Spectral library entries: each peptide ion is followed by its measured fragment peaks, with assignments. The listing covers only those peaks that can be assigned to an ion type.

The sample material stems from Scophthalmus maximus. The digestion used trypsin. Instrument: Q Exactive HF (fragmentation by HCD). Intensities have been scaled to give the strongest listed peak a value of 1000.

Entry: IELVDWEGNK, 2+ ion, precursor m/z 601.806
243.13	1000 = b2
960.48	829 = y8
215.14	672 = a2
748.33	570 = y6
847.39	460 = y7
1089.52	297 = y9
633.30	222 = y5
356.22	197 = b3
318.18	182 = y3
185.16	130 = int LV-CO
129.10	117 = y1-H2O
447.22	111 = y4
1071.51	68 = y9-H2O
213.16	55 = int LV
147.11	52 = y1
328.19	48 = int LVD
159.09	45 = imm(W)
302.11	44 = int DW
261.16	42 = y2
943.46	30 = y8-NH3
431.16	27 = int DWE
616.28	26 = y5-NH3
130.09	25 = y1-NH3
942.46	24 = b8
731.31	23 = y6-NH3
429.21	20 = y4-H2O
Est. probability: 0.99

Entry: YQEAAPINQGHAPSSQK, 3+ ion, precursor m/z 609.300
136.08	1000 = imm(Y)
632.33	893 = y12++
292.13	339 = b2
667.84	268 = y13++
767.88	258 = y15++
546.29	255 = y5
1053.51	150 = y10
703.36	149 = y14++
811.40	139 = y8
617.32	129 = y6
275.10	127 = b2-NH3
759.38	119 = y15-H2O++ isotope
1263.64	118 = y12
758.88	110 = y15-H2O++
527.26	102 = y10++
129.10	93 = y1-H2O
147.11	92 = y1
421.17	85 = b3
183.15	80 = int PI-CO
623.81	79 = y12-NH3++
823.41	74 = y16-NH3++
939.46	54 = y9
201.09	52 = int EA
325.19	44 = int PIN
258.11	40 = int QE
623.33	39 = y12-H2O++
130.09	35 = y1-NH3
647.33	35 = int PINQGH
659.34	34 = y13-H2O++ isotope
211.14	33 = int PI
1166.60	33 = y11
329.15	30 = int QEA
922.45	29 = y9-NH3
264.13	29 = a2
400.18	27 = int QEAA
453.24	25 = int PINQ
658.84	24 = y13-H2O++
272.13	24 = int EAA
492.21	23 = b4
240.14	23 = int AAP
583.80	22 = y11++
362.20	22 = y3
110.07	21 = imm(H)
694.85	21 = y14-NH3++
Est. probability: 0.99

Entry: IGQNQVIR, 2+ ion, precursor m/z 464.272
814.45	1000 = y7
629.37	392 = y5
175.12	224 = y1
757.43	208 = y6
797.43	165 = y7-NH3
288.20	161 = y2
387.27	126 = y3
515.33	116 = y4
171.11	105 = b2
143.12	68 = a2
186.09	63 = int GQ
740.41	61 = y6-NH3
299.17	54 = b3
379.22	47 = y6++
623.31	34 = b6-NH3
612.35	32 = y5-NH3
243.11	32 = int QN
407.73	28 = y7++
640.34	28 = b6
498.30	20 = y4-NH3
413.21	20 = b4
Est. probability: 0.99

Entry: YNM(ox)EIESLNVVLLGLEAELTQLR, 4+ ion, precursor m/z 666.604
517.31	1000 = y4
630.39	721 = y5
830.47	640 = y7
759.44	544 = y6
959.52	406 = y8
1129.62	400 = y10
175.12	252 = y1
416.26	251 = y3
1110.48	250 = b9
865.34	214 = b7-H2O
171.11	207 = int LG
228.13	199 = int LN
136.08	189 = imm(Y)
213.16	186 = int VL
288.20	178 = y2
200.14	177 = int LN-CO
215.14	153 = int LT
883.35	153 = b7
1242.71	152 = y11
143.12	147 = int LG-CO
199.18	134 = int LL-CO
554.19	131 = b4
185.17	130 = int VL-CO
1209.55	130 = b10
796.31	118 = b6
284.20	117 = int LLG
313.19	112 = int NVV
996.43	105 = b8
678.40	103 = y12++
201.09	103 = int EA
1072.60	100 = y9
197.13	95 = int LT-H2O
173.09	93 = int EA-CO
315.17	93 = int SLN
300.15	92 = int GLE
227.18	89 = int LL
Est. probability: 0.99

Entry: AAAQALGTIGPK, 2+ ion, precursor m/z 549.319
756.46	1000 = y8
685.43	567 = y7
572.34	553 = y6
143.08	438 = b2
200.10	337 = int AQ
115.09	269 = a2
884.52	257 = y9
301.19	214 = y3
867.49	207 = y9-NH3
955.55	187 = y10
214.12	173 = b3
271.14	172 = int AAQ
129.10	167 = y1-H2O
433.76	160 = y9-H2O++
342.18	112 = b4
244.17	86 = y2
413.21	84 = b5
515.32	75 = y5
414.27	68 = y4
147.11	65 = y1
325.15	57 = b4-NH3
Est. probability: 0.99

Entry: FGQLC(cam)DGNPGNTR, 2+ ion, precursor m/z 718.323
990.41	1000 = y9
544.28	815 = y5
333.16	627 = b3
1103.49	535 = y10
830.37	480 = y8
715.35	384 = y7
120.08	181 = imm(F)
607.27	142 = y11-H2O++
658.33	101 = y6
205.10	93 = b2
709.81	93 = p-NH3++
446.24	90 = b4
186.09	83 = int GQ
447.23	72 = y4
418.24	69 = a4
305.16	67 = a3
276.17	63 = y2
875.34	58 = b8-NH3
175.12	56 = y1
299.17	49 = int GQL
552.25	48 = y10++
973.38	44 = y9-NH3
892.37	42 = b8
214.15	40 = int QL-CO
1288.59	39 = y12
527.26	37 = y5-NH3
274.12	34 = int LC(cam)
606.27	32 = b5
495.71	28 = y9++
177.10	28 = a2
709.32	28 = p-H2O++
447.13	27 = int C(cam)DGN
1214.53	26 = y11-NH3
133.04	26 = imm(C(cam))
636.28	26 = y12-NH3++
721.30	25 = b6
972.41	25 = y9-H2O
390.21	25 = y3
813.35	24 = y8-NH3
589.25	22 = b5-NH3
276.07	21 = int C(cam)D
389.15	20 = int LC(cam)D
242.15	20 = int QL
641.31	19 = y6-NH3
1231.55	18 = y11
616.28	18 = y11++
778.33	17 = b7
Est. probability: 0.99